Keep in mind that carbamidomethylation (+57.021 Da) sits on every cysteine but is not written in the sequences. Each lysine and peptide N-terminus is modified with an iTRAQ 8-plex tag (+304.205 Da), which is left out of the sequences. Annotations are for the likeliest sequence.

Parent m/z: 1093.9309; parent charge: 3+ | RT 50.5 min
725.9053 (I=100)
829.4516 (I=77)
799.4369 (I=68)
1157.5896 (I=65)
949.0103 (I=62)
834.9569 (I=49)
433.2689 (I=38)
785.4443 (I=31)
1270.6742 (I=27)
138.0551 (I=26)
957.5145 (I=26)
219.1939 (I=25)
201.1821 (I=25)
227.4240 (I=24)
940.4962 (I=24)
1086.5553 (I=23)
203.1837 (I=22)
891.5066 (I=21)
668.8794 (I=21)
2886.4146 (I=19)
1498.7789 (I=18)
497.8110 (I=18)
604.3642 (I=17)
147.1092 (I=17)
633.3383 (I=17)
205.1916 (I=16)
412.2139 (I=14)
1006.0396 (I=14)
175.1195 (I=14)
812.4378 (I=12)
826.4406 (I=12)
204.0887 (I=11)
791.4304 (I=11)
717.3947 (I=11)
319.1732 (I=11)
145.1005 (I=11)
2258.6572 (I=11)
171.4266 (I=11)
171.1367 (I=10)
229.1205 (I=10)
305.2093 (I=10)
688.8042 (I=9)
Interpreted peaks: b7 2+ 725.9053, y8 829.4516, b8 2+ 799.4369, y11 1157.5896, b11 2+ 949.0103, b9 2+ 834.9569, b1 433.2689, y12 1270.6742, y9 957.5145, y9-NH3 940.4962, y10 1086.5553, b10 2+ 891.5066, b6 2+ 668.8794, y14 1498.7789, b3 2+ 497.8110, b5 2+ 604.3642, y6 633.3383, y1 175.1195, y8-NH3 812.4378, b9-NH3 2+ 826.4406, b7-NH3 2+ 717.3947, y3 319.1732
Possible sequences:
- QKEVNENFAIDLIAEQPVSQVGSR: firm
Modified residues: only the fixed ones; Formula: C129[13C]14H235N39[15N]2O46; Precursor mass error: -0.4 ppm; Taxon: Capra hircus; Measured neutral mass: 3278.771 Da; Stretches of unproven order: K2-E3, V4-N5, P17-V18, S19-V21, G22-S23

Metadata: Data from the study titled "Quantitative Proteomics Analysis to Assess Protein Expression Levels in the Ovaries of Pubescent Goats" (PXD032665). In terms of species, the sample is from Capra hircus. Recorded for this sample: strain: Anhui white goat; material: ovary; itraq mix: prepubertal and pubertal ovaries. Proteins were digested with trypsin. Instrument of acquisition: Q Exactive HF.